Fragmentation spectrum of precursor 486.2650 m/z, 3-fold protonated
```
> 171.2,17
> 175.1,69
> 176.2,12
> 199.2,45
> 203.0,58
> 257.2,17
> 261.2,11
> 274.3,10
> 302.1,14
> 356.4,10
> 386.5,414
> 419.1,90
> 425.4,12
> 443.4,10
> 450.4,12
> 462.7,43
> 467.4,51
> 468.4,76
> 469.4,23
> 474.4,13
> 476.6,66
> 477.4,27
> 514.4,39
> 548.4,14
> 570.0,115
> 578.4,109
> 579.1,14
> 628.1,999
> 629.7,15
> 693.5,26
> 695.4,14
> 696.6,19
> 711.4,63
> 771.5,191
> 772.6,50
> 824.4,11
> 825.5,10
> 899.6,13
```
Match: AMVQKPLQDGLEK
Posterior probability: 0.90
Other candidates: none found
Modifications: none
Molecular formula: C63H109N17O20S
Precursor error: -1.6 ppm
Explained intensity: 51%
Cleavages seen: 4 of 12
Order not fixed by the main ion series: K5-K13
Peak identities:
514.4	y(9)²⁺
578.4	y(10)²⁺
628.1	y(11)²⁺
419.1	y(11)³⁺
693.5	y(12)²⁺
462.7	y(12)³⁺
203.0	b(2)
175.1	a(2)

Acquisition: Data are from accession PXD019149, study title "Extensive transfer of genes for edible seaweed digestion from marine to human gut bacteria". Sample origin: Bacteroides thetaiotaomicron. Experimental condition: strain: 3731. Cleaved with trypsin. Spectra were acquired by CID fragmentation; the instrument was LTQ Orbitrap Classic. Low-resolution MS/MS; allow 0.5 m/z on fragment masses.